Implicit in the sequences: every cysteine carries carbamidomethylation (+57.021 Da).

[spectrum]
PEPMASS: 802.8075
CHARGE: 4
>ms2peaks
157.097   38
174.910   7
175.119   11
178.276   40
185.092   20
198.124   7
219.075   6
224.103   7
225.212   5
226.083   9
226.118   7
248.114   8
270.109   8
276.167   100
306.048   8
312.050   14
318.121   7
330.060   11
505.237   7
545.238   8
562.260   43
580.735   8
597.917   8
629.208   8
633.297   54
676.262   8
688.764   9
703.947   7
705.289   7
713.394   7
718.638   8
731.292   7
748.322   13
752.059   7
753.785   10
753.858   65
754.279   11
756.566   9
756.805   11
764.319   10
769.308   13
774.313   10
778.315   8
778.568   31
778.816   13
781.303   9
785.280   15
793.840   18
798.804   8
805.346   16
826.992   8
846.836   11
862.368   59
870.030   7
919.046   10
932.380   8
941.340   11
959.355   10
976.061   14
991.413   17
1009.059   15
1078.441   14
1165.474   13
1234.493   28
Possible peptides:
  SPGDEDDKDCKEEENKS[+79.9663]SSEGGDAGNDTR 0.80
  SPGDEDDKDCKEEENKSS[+79.9663]SEGGDAGNDTR 0.15
Positional isomers that this scan does not fully resolve.
Measured neutral mass: 3207.201 Da
Ion assignments (top candidate): 175.119: y1; 276.167: y2; 505.237: y4; 562.260: y5; 633.297: y6; 748.322: y7; 805.346: y8; 862.368: y9; 991.413: y10; 1078.441: y11; 1165.474: y12; 185.092: b2; 959.355: b9; 688.764: b12²⁺; 545.238: y5-NH3; 731.292: y7-NH3; 1234.493: y13-H3PO4; 932.380: y18-H3PO4²⁺; 224.103: b3-H2O; 157.097: a2; 778.315: precursor-H3PO4⁴⁺; 270.109: internal PGD; 629.208: internal PGDEDD

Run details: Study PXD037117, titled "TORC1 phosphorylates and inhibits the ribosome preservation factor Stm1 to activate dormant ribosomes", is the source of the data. Organisms in this study: Saccharomyces cerevisiae and Homo sapiens. Data acquired on Orbitrap Fusion Lumos.